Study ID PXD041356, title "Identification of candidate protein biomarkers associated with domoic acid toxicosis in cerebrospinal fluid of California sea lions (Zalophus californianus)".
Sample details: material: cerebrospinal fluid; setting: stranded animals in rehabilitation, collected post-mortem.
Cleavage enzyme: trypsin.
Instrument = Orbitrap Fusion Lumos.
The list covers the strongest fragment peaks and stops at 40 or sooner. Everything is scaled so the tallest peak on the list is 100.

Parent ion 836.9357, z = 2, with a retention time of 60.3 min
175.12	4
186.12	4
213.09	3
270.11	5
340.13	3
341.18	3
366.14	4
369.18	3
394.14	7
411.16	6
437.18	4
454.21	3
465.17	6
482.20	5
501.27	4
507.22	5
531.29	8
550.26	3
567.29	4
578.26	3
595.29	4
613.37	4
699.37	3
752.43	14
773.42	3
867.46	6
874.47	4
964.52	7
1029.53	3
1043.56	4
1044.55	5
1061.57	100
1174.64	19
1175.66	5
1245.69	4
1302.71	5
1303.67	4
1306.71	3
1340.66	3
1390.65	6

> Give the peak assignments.
| m/z | ion |
|---|---|
| 175.12 | y1 |
| 213.09 | int PD |
| 411.16 | b5-NH3 |
| 482.20 | b6-NH3 |
| 531.29 | y9 2+ |
| 595.29 | b7-NH3 |
| 752.43 | y6 |
| 867.46 | y7 |
| 964.52 | y8 |
| 1043.56 | y9-H2O |
| 1044.55 | y9-NH3 |
| 1061.57 | y9 |
| 1245.69 | y11 |
| 1302.71 | y12 |

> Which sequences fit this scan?
AANNGALPPDLSYITR
Confidence in the match: very strong
Other contenders: -

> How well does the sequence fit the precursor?
That is an error of -0.7 ppm, since the calculated m/z is 836.9363.